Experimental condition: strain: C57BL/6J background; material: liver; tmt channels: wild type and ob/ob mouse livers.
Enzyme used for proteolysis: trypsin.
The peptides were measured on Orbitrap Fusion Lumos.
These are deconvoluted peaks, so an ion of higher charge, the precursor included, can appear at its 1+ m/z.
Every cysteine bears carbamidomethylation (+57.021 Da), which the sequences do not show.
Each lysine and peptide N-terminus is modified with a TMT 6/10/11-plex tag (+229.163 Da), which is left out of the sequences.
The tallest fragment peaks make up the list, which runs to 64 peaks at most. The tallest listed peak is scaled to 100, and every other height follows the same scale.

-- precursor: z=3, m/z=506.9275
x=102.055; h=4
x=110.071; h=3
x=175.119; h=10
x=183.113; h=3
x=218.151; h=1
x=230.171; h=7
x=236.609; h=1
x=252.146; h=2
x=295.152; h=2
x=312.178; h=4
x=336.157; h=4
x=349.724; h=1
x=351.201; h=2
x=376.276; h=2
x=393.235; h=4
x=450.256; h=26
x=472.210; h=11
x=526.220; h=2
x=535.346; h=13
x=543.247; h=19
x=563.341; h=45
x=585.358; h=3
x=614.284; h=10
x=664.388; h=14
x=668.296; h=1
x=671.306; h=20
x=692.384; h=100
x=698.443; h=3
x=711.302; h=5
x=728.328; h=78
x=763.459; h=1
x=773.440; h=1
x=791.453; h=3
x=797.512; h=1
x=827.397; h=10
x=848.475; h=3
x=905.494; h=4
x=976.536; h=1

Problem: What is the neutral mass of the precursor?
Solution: The m/z less the proton mass (1.00728), all multiplied by 3, is 1517.761 Da.

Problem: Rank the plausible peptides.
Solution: YGLQ(deam)VGGAACHR - very high

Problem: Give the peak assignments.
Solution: immonium H (110.07); y1+ (175.12); intact tag (230.17); y3++ (236.61); y2-NH3+ (295.15); y2+ (312.18); y6++ (336.16); b1+ (393.24); b2+ (450.26); y3+ (472.21); y4-NH3+ (526.22); a3+ (535.35); y4+ (543.25); b3+ (563.34); y5+ (614.28); a4+ (664.39); y6+ (671.31); b4+ (692.38); y7-NH3+ (711.30); y7+ (728.33); a5+ (763.46); b5-H2O+ (773.44); b5+ (791.45); y8+ (827.40); b6+ (848.48); b7+ (905.49); b8+ (976.54)

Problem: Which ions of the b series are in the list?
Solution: b1, b2, b3, b4, b5, b6, b7 and b8.